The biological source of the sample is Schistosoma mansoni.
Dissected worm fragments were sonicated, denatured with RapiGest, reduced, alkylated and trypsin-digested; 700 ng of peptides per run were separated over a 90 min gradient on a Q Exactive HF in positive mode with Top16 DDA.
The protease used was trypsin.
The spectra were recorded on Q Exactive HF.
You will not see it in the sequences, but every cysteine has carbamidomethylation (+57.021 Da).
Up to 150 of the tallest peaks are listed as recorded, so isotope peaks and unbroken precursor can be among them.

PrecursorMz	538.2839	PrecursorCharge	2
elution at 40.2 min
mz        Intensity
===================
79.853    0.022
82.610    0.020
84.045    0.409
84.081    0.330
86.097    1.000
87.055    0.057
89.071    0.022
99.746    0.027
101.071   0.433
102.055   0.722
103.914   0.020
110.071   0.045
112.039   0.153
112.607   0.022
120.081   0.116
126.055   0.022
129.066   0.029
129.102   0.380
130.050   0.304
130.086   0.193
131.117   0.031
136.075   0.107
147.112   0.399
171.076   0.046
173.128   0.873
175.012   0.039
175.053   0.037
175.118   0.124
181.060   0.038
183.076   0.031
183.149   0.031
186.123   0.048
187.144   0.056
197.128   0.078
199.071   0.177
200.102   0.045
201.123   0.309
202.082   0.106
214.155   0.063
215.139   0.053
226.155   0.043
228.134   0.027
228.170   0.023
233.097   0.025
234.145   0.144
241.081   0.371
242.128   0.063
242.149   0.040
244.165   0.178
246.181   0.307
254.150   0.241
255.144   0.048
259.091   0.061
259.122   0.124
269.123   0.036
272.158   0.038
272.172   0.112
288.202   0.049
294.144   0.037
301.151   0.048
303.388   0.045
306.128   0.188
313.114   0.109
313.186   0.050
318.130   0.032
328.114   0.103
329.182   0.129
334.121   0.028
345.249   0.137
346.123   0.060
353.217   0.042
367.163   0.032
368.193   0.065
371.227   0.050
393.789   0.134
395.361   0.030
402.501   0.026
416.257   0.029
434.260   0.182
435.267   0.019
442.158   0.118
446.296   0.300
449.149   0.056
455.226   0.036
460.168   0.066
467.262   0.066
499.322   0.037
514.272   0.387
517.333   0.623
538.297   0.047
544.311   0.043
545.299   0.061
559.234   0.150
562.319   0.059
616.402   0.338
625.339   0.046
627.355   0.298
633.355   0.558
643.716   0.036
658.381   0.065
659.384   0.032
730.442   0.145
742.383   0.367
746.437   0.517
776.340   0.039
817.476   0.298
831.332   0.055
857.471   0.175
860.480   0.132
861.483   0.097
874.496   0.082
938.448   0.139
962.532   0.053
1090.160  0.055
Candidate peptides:
1. [+42.0106]-SESNVATVVK [99%]
Mods: acetylation on the N-terminus
Calculated monoisotopic mass: 1074.5557 Da
Precursor error: -2.3 ppm
Bonds covered: 9 of 9
Observed mass: 1074.553 Da
Matched peaks:
* 84.045 = immonium E-H2O
* 84.081 = immonium K-NH3
* 87.055 = immonium N
* 102.055 = a1
* 129.102 = y1-H2O
* 130.050 = b1
* 130.086 = y1-NH3
* 147.112 = y1
* 228.170 = y2-H2O
* 241.081 = b2-H2O
* 246.181 = y2
* 254.150 = internal VAT-H2O
* 259.091 = b2
* 272.158 = internal VAT
* 301.151 = internal SNV
* 318.130 = a3
* 328.114 = b3-H2O
* 345.249 = y3
* 346.123 = b3
* 371.227 = internal VATV
* 442.158 = b4-H2O
* 446.296 = y4
* 460.168 = b4
* 499.322 = y5-H2O
* 517.333 = y5
* 559.234 = b5
* 616.402 = y6
* 730.442 = y7
* 817.476 = y8
Probably mixed in: SLQIAQSLSK (2+, m/z 537.81): b2 201.123, y2 234.145, b3 329.182, y4 434.260, y5 562.319, y6 633.355, y7 746.437, y8 874.496